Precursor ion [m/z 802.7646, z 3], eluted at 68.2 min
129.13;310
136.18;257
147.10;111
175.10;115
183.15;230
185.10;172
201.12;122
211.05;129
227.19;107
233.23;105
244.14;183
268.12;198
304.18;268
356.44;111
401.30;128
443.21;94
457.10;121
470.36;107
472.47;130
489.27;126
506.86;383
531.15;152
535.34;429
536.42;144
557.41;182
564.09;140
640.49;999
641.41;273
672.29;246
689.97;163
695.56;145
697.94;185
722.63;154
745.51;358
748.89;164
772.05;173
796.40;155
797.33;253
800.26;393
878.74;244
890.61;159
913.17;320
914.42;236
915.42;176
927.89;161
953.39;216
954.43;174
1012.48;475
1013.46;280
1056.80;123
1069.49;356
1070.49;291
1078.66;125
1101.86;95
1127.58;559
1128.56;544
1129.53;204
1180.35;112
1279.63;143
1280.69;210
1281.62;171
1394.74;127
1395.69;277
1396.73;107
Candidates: {"RMGLVDQLVDPLGPGLKSPEER": "very high, 98%"}
PTMs: none
Theoretical neutral mass: 2405.2737 Da
Share of listed intensity explained: 44%
Bonds covered: 9 of 21
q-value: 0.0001
Neutral mass: 2405.272 Da
Order not fixed by the main ion series: R1-V5, V9-D10, P11-L12, G13-L16, K17-E20
Annotation:
| m/z | ion |
|---|---|
| 640.49 | y12^2 |
| 1127.58 | b10 |
| 1012.48 | y9 or b9 |
| 535.34 | y10^2 |
| 800.26 | b7 |
| 506.86 | b9^2 or y9^2 |
| 745.51 | y6 |
| 1069.49 | y10 |
| 913.17 | b8 |
| 129.13 | a1 |
| 1070.49 | y10+i |
| 304.18 | y2 |
| 672.29 | b6 |
| 697.94 | y13^2 or b13^2 |
| 557.41 | b5 |
| 1279.63 | y12 |
| 1394.74 | y13 or b13 |
| 457.10 | b8^2 |
| 175.10 | y1 |

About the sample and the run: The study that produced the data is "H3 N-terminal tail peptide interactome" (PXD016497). Origin (species): Xenopus laevis. Protein cleavage by trypsin. MS2 spectra: HCD, acquired on Orbitrap Fusion. Fragment masses are of low resolution, good to about 0.5 m/z.